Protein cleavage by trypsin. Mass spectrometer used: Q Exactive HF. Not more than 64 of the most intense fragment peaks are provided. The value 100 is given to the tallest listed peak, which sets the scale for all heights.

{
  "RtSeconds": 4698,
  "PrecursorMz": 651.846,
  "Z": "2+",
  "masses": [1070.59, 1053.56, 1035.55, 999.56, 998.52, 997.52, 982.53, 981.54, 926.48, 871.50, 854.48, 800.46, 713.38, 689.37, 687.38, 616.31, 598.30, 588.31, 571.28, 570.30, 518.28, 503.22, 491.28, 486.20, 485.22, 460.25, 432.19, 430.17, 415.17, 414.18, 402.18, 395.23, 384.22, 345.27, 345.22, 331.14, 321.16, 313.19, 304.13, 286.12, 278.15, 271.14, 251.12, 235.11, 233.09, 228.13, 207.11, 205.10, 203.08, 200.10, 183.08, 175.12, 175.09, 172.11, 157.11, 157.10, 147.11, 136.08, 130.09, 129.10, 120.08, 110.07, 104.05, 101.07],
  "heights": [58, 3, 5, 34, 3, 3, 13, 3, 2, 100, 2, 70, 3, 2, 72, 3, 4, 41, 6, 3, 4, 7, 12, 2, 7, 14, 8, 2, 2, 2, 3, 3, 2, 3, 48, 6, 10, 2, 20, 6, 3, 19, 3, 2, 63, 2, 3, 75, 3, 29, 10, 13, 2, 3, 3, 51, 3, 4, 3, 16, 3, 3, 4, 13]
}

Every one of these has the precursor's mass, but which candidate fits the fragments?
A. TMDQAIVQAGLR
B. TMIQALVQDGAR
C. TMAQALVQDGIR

TMAQALVQDGIR, labeled C.

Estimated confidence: 0.99
Peak labels: Imm-Q = 101.07; Imm-M = 104.05; internal AQ-CO = 172.11; internal MA-CO = 175.09; y1 = 175.12; internal AQ = 200.10; internal MA = 203.08; a2 = 205.10; internal VQ = 228.13; b2 = 233.09; internal AQA = 271.14; b3-H2O = 286.12; b3 = 304.13; internal QAL = 313.19; internal MAQ = 331.14; y3 = 345.22; internal AQAL = 384.22; internal MAQA = 402.18; b4-NH3 = 415.17; b4 = 432.19; y4 = 460.25; b5-H2O = 485.22; b5-NH3 = 486.20; y9-H2O(2+) = 491.28; b5 = 503.22; y5-H2O = 570.30; y5-NH3 = 571.28; y5 = 588.31; b6-H2O = 598.30; b6 = 616.31; y6 = 687.38; y7 = 800.46; y8-NH3 = 854.48; y8 = 871.50; y9-H2O = 981.54; y9-NH3 = 982.53; y9 = 999.56; y10-NH3 = 1053.56; y10 = 1070.59